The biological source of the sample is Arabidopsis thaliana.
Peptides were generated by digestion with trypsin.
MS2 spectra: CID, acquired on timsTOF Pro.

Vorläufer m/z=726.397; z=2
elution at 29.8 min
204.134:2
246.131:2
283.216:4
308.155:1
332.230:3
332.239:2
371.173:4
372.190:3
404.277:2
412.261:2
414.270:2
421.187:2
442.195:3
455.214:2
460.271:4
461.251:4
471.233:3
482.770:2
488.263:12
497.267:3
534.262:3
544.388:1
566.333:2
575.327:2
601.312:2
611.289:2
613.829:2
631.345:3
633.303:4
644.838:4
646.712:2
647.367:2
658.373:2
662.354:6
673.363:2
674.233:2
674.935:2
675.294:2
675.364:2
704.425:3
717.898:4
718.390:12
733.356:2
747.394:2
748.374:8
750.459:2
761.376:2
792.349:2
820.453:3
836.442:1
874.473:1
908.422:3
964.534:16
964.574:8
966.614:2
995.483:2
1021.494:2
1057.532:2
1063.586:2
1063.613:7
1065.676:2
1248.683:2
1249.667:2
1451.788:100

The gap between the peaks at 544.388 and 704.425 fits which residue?
Delta = 160.037; match: cysteine (C) with carbamidomethylation (residue mass 160.031).

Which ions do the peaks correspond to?
204.13 -> y2 | 332.23 -> y3 | 371.17 -> b3-H2O | 414.27 -> y4-NH3 | 471.23 -> b4-NH3 | 482.77 -> y8++ | 488.26 -> b4 | 544.39 -> y5 | 644.84 -> b11-NH3++ | 662.35 -> y11++ | 704.43 -> y6 | 748.37 -> b6 | 908.42 -> b7 | 964.53 -> y8 | 1021.49 -> b8 | 1063.59 -> y9 | 1451.79 -> precursor

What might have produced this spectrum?
KMEVPYC[Carbamidomethyl]IVKGK - confident, 99%

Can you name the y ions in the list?
y2, y3, y5, y6, y8, y9 and y11.